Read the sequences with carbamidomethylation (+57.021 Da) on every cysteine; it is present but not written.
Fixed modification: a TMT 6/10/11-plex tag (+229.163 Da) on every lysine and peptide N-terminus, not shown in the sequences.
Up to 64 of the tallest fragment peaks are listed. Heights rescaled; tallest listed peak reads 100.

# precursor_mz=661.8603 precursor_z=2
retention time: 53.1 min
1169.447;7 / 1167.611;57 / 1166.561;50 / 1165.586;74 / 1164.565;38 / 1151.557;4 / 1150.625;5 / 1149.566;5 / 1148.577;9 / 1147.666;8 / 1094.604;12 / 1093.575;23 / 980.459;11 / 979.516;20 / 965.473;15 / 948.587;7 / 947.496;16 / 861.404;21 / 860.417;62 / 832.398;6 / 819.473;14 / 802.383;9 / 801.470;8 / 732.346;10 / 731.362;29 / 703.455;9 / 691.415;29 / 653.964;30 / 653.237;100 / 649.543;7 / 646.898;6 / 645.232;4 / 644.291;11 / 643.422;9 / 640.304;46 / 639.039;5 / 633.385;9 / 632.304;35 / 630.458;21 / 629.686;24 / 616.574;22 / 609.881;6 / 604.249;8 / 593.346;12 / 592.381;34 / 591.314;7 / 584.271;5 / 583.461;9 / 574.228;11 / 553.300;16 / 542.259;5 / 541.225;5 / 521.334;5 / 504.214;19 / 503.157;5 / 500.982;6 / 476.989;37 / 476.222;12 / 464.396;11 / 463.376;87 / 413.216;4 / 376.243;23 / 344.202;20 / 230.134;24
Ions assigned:
691.415	y4
819.473	y5
979.516	y6
344.202	b1
632.304	b3
731.362	b4
860.417	b5
801.470	y5-H2O
Candidate peptides: {"NCQVESK": "99%"}
PTMs: only the fixed ones
Chemical formula: C49[13C]8H97N13[15N]2O18S
Mass error: -0.4 ppm
Cleavages seen: 5 of 6
Protein match: TBC1 domain family member 2A (TBC1D2, Q9BYX2)
Location: 503-509
Observed mass: 1321.706 Da
Residues the ladder does not order: S6-K7

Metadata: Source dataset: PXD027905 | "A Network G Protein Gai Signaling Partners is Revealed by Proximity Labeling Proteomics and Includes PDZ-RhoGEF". The sample was taken from Homo sapiens. Cleavage enzyme: trypsin. Instrument: Orbitrap Fusion, CID.